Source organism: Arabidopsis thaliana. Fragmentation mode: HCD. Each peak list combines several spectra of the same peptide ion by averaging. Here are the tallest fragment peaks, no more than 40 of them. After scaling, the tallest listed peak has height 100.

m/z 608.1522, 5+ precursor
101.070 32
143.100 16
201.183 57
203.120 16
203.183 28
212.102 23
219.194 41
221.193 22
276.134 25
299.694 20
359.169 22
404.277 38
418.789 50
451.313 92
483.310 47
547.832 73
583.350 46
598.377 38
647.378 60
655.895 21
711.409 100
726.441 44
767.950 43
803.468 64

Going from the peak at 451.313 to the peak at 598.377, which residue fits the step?
Observed difference: 147.064. Matching residue: phenylalanine (F). Residue mass: 147.068.

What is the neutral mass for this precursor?
3035.725 Da = 5 × (m/z − 1.00728).

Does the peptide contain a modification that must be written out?
Yes. Modification list: an iTRAQ 8-plex tag on the N-terminus, an iTRAQ 8-plex tag on K2 and an iTRAQ 8-plex tag on K19.

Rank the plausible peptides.
1. [+304.2054]-VK[+304.2054]EEAQQLAMVFQTVGAFK[+304.2054], firm

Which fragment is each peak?
m/z 451.313: y1
m/z 598.377: y2
m/z 299.694: y2++
m/z 726.441: y4
m/z 404.277: b1
m/z 418.789: b2++
m/z 483.310: b3++
m/z 547.832: b4++
m/z 583.350: b5++
m/z 647.378: b6++
m/z 711.409: b7++
m/z 767.950: b8++
m/z 803.468: b9++
m/z 276.134: int FQ
m/z 101.070: imm(Q)

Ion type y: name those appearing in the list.
y1, y2 and y4.

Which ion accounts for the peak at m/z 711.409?
The ion at m/z 711.409 is b7++, corresponding to the first 7 residues (VKEEAQQ), charge 2+.

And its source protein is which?
Large ribosomal subunit protein bL9c (RPL9, P25864), residues 110 to 128.

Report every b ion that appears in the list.
b1, b2, b3, b4, b5, b6, b7, b8 and b9.